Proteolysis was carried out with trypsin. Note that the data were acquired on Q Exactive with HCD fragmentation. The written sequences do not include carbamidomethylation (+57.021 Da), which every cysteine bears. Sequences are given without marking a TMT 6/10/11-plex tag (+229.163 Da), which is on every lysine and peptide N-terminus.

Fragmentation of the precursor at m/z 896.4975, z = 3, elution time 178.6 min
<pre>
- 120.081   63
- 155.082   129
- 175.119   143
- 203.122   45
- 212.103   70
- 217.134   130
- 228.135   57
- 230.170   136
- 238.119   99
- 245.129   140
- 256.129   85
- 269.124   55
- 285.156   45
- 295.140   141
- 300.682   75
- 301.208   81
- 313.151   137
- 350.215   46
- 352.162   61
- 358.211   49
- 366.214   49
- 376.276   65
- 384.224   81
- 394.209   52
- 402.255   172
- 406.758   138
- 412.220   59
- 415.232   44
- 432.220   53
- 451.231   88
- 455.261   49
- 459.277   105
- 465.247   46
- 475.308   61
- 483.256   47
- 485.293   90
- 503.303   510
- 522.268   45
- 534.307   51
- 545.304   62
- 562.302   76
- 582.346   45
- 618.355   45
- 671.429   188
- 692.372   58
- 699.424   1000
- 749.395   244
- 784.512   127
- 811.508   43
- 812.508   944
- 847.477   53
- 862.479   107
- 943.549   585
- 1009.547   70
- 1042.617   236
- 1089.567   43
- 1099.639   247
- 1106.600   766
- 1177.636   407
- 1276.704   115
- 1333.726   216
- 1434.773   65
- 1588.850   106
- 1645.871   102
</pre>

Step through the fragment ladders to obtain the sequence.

For precursor m/z 896.4975 and charge 3+: neutral mass 2686.471 Da.

y ions read from the C-terminal end; the starting point is water plus a proton (19.018):
y1 175.119: +156.101 = R
y3 432.220: +257.101 = a gap that may be A + W, or C(+57.02) + P, or E + Q (this step gives no order)
y4 545.304: +113.084 = L/I
y5 692.372: +147.068 = F
y6 749.395: +57.023 = G
y7 862.479: +113.084 = L/I
y8 1009.547: +147.068 = F
y9 1106.600: +97.053 = P
y10 1177.636: +71.036 = A
y11 1276.704: +99.068 = V
y12 1333.726: +57.022 = G
y13 1434.773: +101.047 = T
y15 1588.850: +154.077 = a gap that may be G + P (this step gives no order)
y16 1645.871: +57.021 = G
Taking the last y ion from MH+ leaves 1041.61 = a stretch that the mass alone does not identify

b ladder, starting at 1.007 for a proton, read from the N-terminus:
b1 301.208: +300.201 = A with the terminal +229.16
b2 402.255: +101.047 = T
b3 503.303: +101.048 = T
b5 699.424: +196.121 = a gap that may be P + V (this step gives no order)
b6 812.508: +113.084 = L/I
b7 943.549: +131.041 = M
b8 1042.617: +99.068 = V
b9 1099.639: +57.022 = G

So far the sequence reads ATT{196.121}LMVG{154.077}TGVAPFLGFL{257.101}R, with masses in place of the unread parts. Leu and Ile weigh the same, so both are written L.

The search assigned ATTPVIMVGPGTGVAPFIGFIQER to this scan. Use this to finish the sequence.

PV weighs 196.121, for the gap of 196.121.
PG weighs 154.074, for the gap of 154.077.
QE weighs 257.101, for the gap of 257.101.
Whole peptide: calculated 2686.472 Da, measured 2686.471.

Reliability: 99%
Explained peaks: 175.119 -> y1, 432.220 -> y3, 545.304 -> y4, 692.372 -> y5, 749.395 -> y6, 862.479 -> y7, 1009.547 -> y8, 1106.600 -> y9, 1177.636 -> y10, 1276.704 -> y11, 1333.726 -> y12, 1434.773 -> y13, 1588.850 -> y15, 1645.871 -> y16, 301.208 -> b1, 402.255 -> b2, 503.303 -> b3, 699.424 -> b5, 812.508 -> b6, 943.549 -> b7, 1042.617 -> b8, 1099.639 -> b9, 1089.567 -> y9-NH3, 485.293 -> b3-H2O, 582.346 -> b4-H2O, 475.308 -> a3, 671.429 -> a5, 784.512 -> a6, 155.082 -> int(GP), 212.103 -> int(GPG), 217.134 -> int(PF-CO), 228.135 -> int(GVA), 238.119 -> int(PGT-H2O), 245.129 -> int(PF), 256.129 -> int(PGT), 313.151 -> int(GPGT), 358.211 -> int(PFI), 412.220 -> int(PGTGV), 415.232 -> int(VAPF), 465.247 -> int(FIGF), 483.256 -> int(PGTGVA), 562.302 -> int(PFIGF), 120.081 -> imm F, 230.170 -> cleaved tag